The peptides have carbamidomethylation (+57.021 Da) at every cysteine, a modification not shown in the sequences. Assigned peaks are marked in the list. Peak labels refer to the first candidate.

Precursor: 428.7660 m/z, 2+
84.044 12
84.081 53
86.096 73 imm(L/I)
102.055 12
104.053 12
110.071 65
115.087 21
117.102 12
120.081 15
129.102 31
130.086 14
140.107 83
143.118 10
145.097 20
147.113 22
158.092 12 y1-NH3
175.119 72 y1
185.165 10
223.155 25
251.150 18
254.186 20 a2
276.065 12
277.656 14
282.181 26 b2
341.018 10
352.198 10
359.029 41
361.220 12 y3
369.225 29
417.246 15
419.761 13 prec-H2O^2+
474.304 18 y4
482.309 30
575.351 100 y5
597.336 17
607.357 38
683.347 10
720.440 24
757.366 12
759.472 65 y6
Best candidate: PK[+56.0262]TISVR (0.90)
Chemical formula: C38H69N11O11; Theoretical neutral mass: 855.5178 Da; Error: -0.4 ppm; Matched intensity: 37%; Bond coverage: 5 of 6; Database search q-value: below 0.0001; From protein: Moesin (MSN, P26038); Protein's organism: Homo sapiens; Stretches of unproven order: S5-V6

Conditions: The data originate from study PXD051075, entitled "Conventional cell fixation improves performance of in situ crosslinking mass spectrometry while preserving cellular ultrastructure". Species in the dataset: Escherichia coli and Homo sapiens. Live, formaldehyde-fixed or fixed+permeabilized A549 cells labeled with 1 mM NHS ester for 30 min, Tris-quenched, formaldehyde reversed by boiling, SP3 cleanup, trypsin digest, C18 ZipTip; nanoLC C18 50 cm, Orbitrap Eclipse DDA stepped HCD. Sample conditions: strain: A549; material: cells; treatment: 4% formaldehyde fixation; dose: 1 mM labeling reagent; time: 30 min labeling; medium: Ham's F-12K with 10% FBS. Proteins were subjected to digestion with trypsin. Fragment spectra were generated by HCD and measured on Orbitrap Eclipse.